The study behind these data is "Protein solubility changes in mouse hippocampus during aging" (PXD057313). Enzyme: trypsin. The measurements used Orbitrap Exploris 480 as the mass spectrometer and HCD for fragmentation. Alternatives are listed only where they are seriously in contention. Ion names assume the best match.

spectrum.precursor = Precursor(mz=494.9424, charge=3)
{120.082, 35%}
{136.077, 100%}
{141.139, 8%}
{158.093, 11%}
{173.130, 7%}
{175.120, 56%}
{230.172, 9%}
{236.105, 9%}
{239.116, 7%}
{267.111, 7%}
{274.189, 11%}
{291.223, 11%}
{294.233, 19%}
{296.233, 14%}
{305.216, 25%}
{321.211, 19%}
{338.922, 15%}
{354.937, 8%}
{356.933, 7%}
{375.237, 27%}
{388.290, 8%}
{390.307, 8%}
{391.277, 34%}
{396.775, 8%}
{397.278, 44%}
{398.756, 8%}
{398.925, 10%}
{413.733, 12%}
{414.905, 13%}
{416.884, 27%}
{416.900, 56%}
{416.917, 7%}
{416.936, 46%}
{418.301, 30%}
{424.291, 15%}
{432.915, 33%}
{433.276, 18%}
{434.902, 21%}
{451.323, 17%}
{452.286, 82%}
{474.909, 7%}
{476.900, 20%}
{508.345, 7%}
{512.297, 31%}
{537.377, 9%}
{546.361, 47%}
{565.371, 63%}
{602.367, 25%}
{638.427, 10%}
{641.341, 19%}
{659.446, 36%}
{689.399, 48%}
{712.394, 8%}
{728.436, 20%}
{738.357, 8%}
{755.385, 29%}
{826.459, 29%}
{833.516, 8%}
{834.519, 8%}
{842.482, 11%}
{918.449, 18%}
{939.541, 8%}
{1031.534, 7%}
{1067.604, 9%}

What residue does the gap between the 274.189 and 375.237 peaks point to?
The residue matching the gap of 101.048 is threonine (T), residue mass 101.048.

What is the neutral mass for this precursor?
1481.805 Da, the result of (m/z minus 1.00728) times 3.

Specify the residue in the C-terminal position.
Arginine, symbol R.

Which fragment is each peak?
136.077 immonium Y, 452.286 b1+, 565.371 b2+, 175.120 y1+, 120.082 immonium F, 512.297 y4+, 755.385 y6+, 375.237 y3+, 305.216 whole tag, 728.436 b3+, 641.341 y5+, 918.449 y7+, 424.291 a1+, 842.482 b4+, 274.189 y2+, 158.093 y1-NH3+, 537.377 a2+, 738.357 y6-NH3+, 1031.534 y8+

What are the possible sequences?
(tmtpro)-FLYNEHTVR
Confidence: secure
Other candidates: none
Probably co-isolated: (tmtpro)-IQLHSSQVLR (3+, m/z 495.64): 546.361 b2+, 602.367 y5+, 659.446 b3+, 689.399 y6+, 826.459 y7+, 939.541 y8+, 1067.604 y9+